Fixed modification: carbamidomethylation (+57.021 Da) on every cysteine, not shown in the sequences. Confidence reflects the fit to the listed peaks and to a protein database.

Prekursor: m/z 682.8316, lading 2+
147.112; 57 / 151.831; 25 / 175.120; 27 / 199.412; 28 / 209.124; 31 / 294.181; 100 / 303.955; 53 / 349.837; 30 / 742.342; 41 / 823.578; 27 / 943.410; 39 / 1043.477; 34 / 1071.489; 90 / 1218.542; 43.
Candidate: RINNEDNSQFK (90%)
Mods: none; Monoisotopic mass: 1363.6480 Da; Precursor error: +0.4 ppm; Explained intensity: 65%; Bond coverage: 4 of 10; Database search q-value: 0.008; From protein: Serine/threonine-protein kinase tousled-like 1 (TLK1, Q9UKI8); Precursor neutral mass: 1363.649 Da; Residues whose order the peaks leave open: R1-D6, N7-S8
Annotated peaks: 147.112 [y1]; 294.181 [y2]; 742.342 [b6]; 943.410 [b8]; 1043.477 [a9]; 1071.489 [b9]; 1218.542 [b10]

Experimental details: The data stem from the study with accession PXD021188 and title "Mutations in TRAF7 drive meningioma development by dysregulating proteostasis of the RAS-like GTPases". Sample origin: Homo sapiens. Experimental condition: material: primary meningeal cells; extract: tryptic digest, total proteome. Protease: trypsin. Instrument used: Q Exactive HF.